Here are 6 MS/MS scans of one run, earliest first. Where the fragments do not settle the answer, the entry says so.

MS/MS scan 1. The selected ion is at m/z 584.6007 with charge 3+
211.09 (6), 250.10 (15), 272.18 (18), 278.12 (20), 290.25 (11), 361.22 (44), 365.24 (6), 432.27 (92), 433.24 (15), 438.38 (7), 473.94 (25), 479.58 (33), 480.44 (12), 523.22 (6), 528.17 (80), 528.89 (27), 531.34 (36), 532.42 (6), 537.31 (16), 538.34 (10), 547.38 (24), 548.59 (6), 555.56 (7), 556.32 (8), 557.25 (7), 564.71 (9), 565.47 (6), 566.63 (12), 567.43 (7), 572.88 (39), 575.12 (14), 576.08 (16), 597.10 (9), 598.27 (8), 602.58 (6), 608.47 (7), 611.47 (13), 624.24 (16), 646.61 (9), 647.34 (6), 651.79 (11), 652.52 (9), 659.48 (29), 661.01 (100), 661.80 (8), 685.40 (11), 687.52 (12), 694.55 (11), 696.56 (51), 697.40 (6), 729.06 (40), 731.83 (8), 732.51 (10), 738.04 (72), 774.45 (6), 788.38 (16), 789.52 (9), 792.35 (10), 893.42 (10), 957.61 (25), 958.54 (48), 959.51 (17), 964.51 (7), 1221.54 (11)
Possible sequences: {"NYSGDSPATAQ[Deamidated]QVAADR": "high"}
Monoisotopic mass: 1750.7758 Da; Share of listed intensity explained: 62%; Protein match: UPF0182 protein Rv3193c (Rv3193c, P9WFL3); Measured neutral mass: 1750.780 Da
Marked peaks:
y2: 290.25
y3: 361.22
y4: 432.27
y5: 531.34
y6: 659.48
y7: 788.38
y11++: 564.71
y12++: 608.47
y14++: 694.55
y15++: 738.04
b2: 278.12
b3: 365.24
b5: 537.31
b6: 624.24
b8: 792.35
b9: 893.42
b10: 964.51
b11++: 547.38
b12: 1221.54
b12++: 611.47
b13++: 661.01
b14++: 696.56
b15++: 731.83
y2-H2O: 272.18
y14-H2O++: 685.40
y15-H2O++: 729.06
b9-H2O++: 438.38
b10-H2O++: 473.94
b13-H2O++: 651.79
b14-H2O++: 687.52
a2: 250.10
y4 isotope: 433.24
y5 isotope: 532.42

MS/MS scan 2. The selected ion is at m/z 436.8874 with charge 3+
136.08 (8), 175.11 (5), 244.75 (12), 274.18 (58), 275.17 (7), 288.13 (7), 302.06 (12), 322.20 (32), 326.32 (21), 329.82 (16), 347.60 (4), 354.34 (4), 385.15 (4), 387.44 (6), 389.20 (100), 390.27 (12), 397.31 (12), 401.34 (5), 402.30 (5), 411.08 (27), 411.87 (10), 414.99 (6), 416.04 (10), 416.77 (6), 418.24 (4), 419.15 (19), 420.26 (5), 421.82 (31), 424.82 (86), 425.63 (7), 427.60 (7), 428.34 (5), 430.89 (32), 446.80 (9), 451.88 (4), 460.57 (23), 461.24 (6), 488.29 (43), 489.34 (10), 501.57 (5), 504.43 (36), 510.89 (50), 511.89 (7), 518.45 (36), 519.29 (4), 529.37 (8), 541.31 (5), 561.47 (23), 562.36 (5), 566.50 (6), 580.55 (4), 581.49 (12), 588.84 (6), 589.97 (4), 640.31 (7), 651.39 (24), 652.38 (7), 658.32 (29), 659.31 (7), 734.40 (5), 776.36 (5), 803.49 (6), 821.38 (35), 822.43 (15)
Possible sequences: {"[Carbamidomethyl]-DEKVEYVDVR": "low", "DE[Carbamidomethyl]KVEYVDVR": "very low", "D[Carbamidomethyl]EKVEYVDVR": "very low"}
Measured neutral mass: 1307.640 Da
Marked peaks for the leading candidate:
y1: 175.11
y2: 274.18
y3: 389.20
y4: 488.29
y4++: 244.75
y5: 651.39
y5++: 326.32
y8++: 504.43
b2: 302.06
b4: 529.37
b5: 658.32
b5++: 329.82
b6: 821.38
b6++: 411.08
b7++: 460.57
b8++: 518.45
b5-H2O: 640.31
precursor-H2O+++: 430.89
immonium Y: 136.08
y3 isotope: 390.27
y4 isotope: 489.34
y5 isotope: 652.38
b5 isotope: 659.31
b6 isotope: 822.43

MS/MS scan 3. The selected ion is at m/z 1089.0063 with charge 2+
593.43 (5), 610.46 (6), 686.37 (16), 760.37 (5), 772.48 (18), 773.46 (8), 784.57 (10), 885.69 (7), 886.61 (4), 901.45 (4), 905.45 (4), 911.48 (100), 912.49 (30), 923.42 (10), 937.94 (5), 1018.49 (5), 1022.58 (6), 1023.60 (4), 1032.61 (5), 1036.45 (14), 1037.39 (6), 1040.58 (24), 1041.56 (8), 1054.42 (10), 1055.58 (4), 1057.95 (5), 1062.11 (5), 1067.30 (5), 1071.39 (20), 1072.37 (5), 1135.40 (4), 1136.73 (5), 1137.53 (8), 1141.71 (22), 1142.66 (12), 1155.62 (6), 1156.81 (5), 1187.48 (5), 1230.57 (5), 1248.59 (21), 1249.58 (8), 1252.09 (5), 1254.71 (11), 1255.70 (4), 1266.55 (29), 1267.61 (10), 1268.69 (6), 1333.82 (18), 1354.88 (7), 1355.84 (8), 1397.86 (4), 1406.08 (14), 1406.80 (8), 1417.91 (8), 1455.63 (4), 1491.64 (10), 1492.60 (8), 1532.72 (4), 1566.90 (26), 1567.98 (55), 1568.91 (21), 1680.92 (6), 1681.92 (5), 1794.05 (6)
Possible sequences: {"SE[Methyl]IDWDYLTEPQPELDGR": "very low", "SEID[Methyl]WDYLTEPQPELDGR": "very low"}
Measured neutral mass: 2175.998 Da
Marked peaks for the leading candidate:
y6: 686.37
y8: 911.48
y9: 1040.58
y10: 1141.71
y11: 1254.71
y13: 1532.72
b6: 760.37
b7: 923.42
b8: 1036.45
b9: 1137.53
b10: 1266.55
b12: 1491.64
y9-H2O: 1022.58
b7-H2O: 905.45
b8-H2O: 1018.49
b10-H2O: 1248.59
y8 isotope: 912.49
y9-H2O isotope: 1023.60
b8 isotope: 1037.39
y9 isotope: 1041.56
y10 isotope: 1142.66
b10-H2O isotope: 1249.58
y11 isotope: 1255.70
b10 isotope: 1267.61
b12 isotope: 1492.60

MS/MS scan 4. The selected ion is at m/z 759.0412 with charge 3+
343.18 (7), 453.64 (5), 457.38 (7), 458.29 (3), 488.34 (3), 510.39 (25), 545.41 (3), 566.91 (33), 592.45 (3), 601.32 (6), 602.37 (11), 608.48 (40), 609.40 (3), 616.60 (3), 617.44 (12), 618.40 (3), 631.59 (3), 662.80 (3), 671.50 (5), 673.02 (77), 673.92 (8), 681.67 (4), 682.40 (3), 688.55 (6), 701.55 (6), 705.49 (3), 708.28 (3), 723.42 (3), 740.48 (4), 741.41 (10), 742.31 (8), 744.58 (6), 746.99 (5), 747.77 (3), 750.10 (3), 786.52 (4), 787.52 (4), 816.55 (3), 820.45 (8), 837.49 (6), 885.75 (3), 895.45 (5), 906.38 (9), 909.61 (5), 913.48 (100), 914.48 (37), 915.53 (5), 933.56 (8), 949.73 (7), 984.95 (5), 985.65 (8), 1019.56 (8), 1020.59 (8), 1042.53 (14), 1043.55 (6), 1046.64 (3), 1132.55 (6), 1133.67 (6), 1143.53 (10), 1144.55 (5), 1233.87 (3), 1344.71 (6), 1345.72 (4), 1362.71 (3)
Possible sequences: {"[Carbamidomethyl]-C[Carbamidomethyl]AAGAISAFLLTEPDVGSDPAR": "low"}
Measured neutral mass: 2274.102 Da
Marked peaks:
y5: 545.41
y6: 602.37
y8: 816.55
y9: 913.48
y10: 1042.53
y11: 1143.53
b5: 488.34
b6: 601.32
b9: 906.38
b10: 1019.56
b10++: 510.39
b11: 1132.55
b11++: 566.91
b12++: 617.44
b13: 1362.71
b16++: 837.49
b18++: 909.61
y9-H2O: 895.45
b8-H2O: 741.41
b12-H2O++: 608.48
b13-H2O: 1344.71
b13-H2O++: 673.02
y9 isotope: 914.48
y10 isotope: 1043.55
y11 isotope: 1144.55
b13-H2O isotope: 1345.72

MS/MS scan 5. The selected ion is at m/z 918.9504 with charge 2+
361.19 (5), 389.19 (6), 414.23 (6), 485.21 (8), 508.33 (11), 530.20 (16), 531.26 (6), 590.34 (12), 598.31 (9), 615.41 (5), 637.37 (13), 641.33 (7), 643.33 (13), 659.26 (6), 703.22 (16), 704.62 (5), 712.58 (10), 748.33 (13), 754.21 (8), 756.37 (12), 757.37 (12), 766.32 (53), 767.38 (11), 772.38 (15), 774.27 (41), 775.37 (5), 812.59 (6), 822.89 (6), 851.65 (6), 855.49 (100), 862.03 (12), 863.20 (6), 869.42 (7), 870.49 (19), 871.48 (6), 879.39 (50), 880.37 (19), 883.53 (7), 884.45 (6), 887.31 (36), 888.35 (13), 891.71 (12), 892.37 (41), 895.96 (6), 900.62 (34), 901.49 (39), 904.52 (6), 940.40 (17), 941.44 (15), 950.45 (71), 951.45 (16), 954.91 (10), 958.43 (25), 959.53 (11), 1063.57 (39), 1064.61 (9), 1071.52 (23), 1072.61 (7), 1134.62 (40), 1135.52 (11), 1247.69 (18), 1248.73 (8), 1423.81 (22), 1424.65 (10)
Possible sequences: {"[Carbamidomethyl]-TSTNELALAIEEFGER": "low", "TSTNE[Carbamidomethyl]LALAIEEFGER": "very low"}
Measured neutral mass: 1835.886 Da
Marked peaks for the leading candidate:
y3: 361.19
y4: 508.33
y5: 637.37
y6: 766.32
y7: 879.39
y8: 950.45
y9: 1063.57
y10: 1134.62
y11: 1247.69
b5: 590.34
b6: 703.22
b7: 774.27
b8: 887.31
b9: 958.43
b10: 1071.52
y6-H2O: 748.33
y11-H2O++: 615.41
b7-H2O: 756.37
b7-NH3: 757.37
b8-H2O: 869.42
b8-NH3: 870.49
b9-H2O: 940.40
y6 isotope: 767.38
b7 isotope: 775.37
b8-NH3 isotope: 871.48
y7 isotope: 880.37
b8 isotope: 888.35
y8 isotope: 951.45
b9 isotope: 959.53
y9 isotope: 1064.61
b10 isotope: 1072.61
y10 isotope: 1135.52
y11 isotope: 1248.73

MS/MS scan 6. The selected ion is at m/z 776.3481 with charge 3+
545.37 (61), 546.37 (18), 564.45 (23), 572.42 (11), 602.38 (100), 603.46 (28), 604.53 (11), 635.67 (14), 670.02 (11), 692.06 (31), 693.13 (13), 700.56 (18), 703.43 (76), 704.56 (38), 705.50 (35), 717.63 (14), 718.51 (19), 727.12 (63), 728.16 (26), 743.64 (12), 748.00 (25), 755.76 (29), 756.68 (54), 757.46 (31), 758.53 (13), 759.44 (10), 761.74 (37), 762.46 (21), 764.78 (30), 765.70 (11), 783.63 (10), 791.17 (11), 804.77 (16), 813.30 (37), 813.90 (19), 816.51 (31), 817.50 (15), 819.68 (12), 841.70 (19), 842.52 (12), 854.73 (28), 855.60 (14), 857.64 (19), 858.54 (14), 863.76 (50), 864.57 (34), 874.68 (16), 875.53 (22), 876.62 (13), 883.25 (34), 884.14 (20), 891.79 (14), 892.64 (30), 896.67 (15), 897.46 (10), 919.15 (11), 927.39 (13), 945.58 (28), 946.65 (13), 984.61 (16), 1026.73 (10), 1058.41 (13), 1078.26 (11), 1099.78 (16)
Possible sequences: {"AAAFNWTIPEDIELTGPMAAR, carrying an iron(III) ion in place of three protons (+52.911 Da) at an undetermined site": "low"}
Measured neutral mass: 2326.022 Da
Marked peaks:
y5: 545.37
y6: 602.38
y7: 703.43
y8: 816.51
y9: 945.58
y13++: 727.12
y14++: 783.63
b7: 762.46
b8: 875.53
b12++: 692.06
b13++: 756.68
b14++: 813.30
b15++: 863.76
y5 isotope: 546.37
y6 isotope: 603.46
y7 isotope: 704.56
y8 isotope: 817.50
b8 isotope: 876.62
y9 isotope: 946.65

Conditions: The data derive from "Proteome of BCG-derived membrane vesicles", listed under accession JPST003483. Origin (species): Mycobacterium tuberculosis variant bovis BCG. Sample conditions: strain: BCG; material: membrane vesicles; extract: SDS-PAGE in-gel tryptic digest. Proteins were cut into peptides with trypsin. Which instrument? LTQ Orbitrap Velos Pro. The fragment scans are low resolution (about ±0.5 m/z).